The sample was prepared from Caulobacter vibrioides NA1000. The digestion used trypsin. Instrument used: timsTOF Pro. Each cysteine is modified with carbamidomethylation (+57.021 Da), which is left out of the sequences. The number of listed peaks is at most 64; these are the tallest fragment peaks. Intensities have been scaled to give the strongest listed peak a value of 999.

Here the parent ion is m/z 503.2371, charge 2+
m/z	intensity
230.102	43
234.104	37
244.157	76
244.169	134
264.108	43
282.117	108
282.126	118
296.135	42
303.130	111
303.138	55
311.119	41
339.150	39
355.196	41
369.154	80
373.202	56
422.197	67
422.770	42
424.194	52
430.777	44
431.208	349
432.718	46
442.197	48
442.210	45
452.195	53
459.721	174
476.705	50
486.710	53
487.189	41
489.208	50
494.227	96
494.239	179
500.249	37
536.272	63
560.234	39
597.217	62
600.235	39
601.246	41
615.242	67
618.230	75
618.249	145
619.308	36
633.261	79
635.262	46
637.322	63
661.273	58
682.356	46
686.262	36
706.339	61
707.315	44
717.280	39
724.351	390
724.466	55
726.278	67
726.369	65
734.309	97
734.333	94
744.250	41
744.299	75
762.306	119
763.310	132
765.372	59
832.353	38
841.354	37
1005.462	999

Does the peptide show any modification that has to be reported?
Yes. Modification list: deamidation on Q7.

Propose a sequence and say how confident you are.
SGHSTYQ[+0.9840]PK [firm]

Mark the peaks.
parent: 1005.46
y6: 724.35
y7(2+): 431.21
y8(2+): 459.72
y2: 244.17
b7: 762.31
b3: 282.12
a7: 734.31
parent-H2O(2+): 494.23
b4: 369.15
b6: 633.26
b7-H2O: 744.30
y7-H2O(2+): 422.20
b6-H2O: 615.24
y4: 536.27
y5: 637.32
y6-H2O: 706.34
y3: 373.20
b5-H2O: 452.20
int. HSTY: 489.21
y6-NH3: 707.32
b3-H2O: 264.11
y3-H2O: 355.20
b8-H2O: 841.35
y5-H2O: 619.31

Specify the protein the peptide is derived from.
Cytochrome b (CCNA_00506, A0A0H3C607), residues 2 to 10.